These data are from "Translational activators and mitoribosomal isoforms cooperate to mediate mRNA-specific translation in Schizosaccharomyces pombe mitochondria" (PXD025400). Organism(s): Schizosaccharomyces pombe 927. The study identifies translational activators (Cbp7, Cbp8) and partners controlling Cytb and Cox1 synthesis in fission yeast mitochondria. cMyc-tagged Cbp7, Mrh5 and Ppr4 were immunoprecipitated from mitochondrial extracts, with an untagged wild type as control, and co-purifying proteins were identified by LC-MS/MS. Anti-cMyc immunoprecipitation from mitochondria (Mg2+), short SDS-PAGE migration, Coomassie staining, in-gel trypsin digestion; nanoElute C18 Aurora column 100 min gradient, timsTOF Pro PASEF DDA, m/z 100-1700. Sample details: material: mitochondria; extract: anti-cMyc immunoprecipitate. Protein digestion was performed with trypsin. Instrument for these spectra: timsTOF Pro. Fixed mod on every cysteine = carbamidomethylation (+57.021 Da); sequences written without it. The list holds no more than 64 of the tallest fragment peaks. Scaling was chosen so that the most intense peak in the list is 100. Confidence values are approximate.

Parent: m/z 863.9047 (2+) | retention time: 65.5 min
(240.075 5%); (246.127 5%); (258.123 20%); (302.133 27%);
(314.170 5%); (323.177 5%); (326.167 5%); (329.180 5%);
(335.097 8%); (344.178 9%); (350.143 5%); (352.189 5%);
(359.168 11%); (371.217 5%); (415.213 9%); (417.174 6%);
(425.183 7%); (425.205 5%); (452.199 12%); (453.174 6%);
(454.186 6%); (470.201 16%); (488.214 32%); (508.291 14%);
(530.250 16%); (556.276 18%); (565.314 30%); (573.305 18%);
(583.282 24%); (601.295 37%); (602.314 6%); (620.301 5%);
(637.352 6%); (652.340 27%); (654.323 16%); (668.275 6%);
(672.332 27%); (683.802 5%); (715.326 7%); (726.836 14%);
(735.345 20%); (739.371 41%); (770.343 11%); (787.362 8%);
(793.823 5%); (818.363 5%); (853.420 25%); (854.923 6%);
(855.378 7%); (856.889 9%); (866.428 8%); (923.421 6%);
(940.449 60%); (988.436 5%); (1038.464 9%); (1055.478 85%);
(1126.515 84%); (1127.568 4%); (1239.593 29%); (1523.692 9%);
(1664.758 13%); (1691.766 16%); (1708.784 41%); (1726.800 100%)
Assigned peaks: 258.12 is b2, 302.13 is internal-ATE, 314.17 is internal-ELA, 344.18 is internal-TEL, 359.17 is b3, 470.20 is b4-H2O, 488.21 is b4, 508.29 is y4, 565.31 is y5, 573.31 is a5, 583.28 is b5-H2O, 601.30 is b5, 620.30 is y12 2+, 652.34 is y6, 654.32 is b6-H2O, 672.33 is b6, 726.84 is y14-NH3 2+, 735.35 is y14 2+, 739.37 is y7, 787.36 is b7, 853.42 is y8, 855.38 is precursor-NH3 2+, 923.42 is y9-NH3, 940.45 is y9, 988.44 is b9, 1055.48 is y10, 1126.52 is y11, 1239.59 is y12, 1523.69 is y15-NH3, 1726.80 is precursor
Assignment: WATELADSNSSGFVSR
Posterior probability: 98%
Chemical formula: C74H111N21O27; Calculated mass: 1725.7958 Da; Error: -0.6 ppm; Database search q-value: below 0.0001; Residues the ladder does not order: W1-A2, F13-R16